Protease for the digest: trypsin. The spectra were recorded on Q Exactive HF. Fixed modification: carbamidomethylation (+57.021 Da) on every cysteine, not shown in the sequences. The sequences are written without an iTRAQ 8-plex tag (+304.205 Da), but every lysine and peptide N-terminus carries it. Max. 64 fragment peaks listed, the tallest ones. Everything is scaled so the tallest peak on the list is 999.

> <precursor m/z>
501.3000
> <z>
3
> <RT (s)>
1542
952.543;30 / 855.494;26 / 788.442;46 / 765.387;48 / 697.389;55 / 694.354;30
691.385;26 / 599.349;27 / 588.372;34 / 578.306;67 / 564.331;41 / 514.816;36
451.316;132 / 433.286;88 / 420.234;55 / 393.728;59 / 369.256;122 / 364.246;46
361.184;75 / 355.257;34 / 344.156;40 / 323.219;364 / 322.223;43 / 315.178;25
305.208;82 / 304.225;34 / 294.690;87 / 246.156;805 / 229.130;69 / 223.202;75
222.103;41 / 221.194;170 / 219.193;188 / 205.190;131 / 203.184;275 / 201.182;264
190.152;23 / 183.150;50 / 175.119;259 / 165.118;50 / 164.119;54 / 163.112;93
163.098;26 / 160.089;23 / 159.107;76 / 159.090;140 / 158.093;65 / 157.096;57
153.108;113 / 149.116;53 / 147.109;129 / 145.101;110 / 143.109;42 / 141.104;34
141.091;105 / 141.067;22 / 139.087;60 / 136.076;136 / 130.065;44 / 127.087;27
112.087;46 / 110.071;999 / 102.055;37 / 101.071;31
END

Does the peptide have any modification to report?
Yes, list deamidation on N6.

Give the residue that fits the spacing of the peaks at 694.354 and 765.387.
The gap is 71.033, which matches alanine (A), residue mass 71.037.

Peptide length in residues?
It has 8 residues.

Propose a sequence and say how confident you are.
KAGYLN(+0.98)AR [0.99]

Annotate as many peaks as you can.
246.16 -> y2, 175.12 -> y1, 136.08 -> imm. Y, 369.26 -> b1^2+, 433.29 -> b3^2+, 361.18 -> y3, 229.13 -> y2-17, 158.09 -> y1-17, 765.39 -> y7, 112.09 -> imm. R-17, 344.16 -> y3-17, 514.82 -> b4^2+, 694.35 -> y6